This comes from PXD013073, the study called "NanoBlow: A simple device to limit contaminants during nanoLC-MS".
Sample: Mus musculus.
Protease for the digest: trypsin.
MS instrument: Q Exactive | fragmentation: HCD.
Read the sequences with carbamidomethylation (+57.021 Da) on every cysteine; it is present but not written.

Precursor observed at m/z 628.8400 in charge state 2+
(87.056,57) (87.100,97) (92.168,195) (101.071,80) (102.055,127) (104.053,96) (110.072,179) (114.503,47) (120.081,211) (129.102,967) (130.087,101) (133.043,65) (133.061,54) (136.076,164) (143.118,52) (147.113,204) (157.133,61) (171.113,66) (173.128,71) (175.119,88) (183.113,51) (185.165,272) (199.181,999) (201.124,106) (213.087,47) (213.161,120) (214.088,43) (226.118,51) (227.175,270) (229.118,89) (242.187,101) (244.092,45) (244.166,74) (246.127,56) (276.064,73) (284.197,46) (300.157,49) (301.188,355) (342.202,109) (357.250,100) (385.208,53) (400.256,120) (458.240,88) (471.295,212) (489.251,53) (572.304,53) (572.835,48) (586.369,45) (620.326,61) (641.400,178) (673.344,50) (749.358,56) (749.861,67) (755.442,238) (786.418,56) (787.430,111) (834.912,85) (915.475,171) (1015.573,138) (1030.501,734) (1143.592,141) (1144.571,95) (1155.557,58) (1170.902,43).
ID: ILDCNGIAVGPK (99%)
Mods: only the fixed ones
Precursor mass error: +4.8 ppm
Matched intensity: 62%
Bond coverage: 10 of 11
Species: Mus musculus
Peak labels:
Imm-N 87.06
y1-H2O 129.10
y1-NH3 130.09
Imm-C(cam) 133.04
internal GI-CO 143.12
y1 147.11
internal GI 171.11
a2 199.18
internal LD-CO 201.12
b2 227.18
internal LD 229.12
y2 244.17
internal DC 276.06
internal IAV 284.20
y3 301.19
b3 342.20
y4 400.26
y9++ 458.24
y5 471.30
prec-NH3++ 620.33
y7 641.40
y8 755.44
y9 915.48
y10 1030.50
y11 1143.59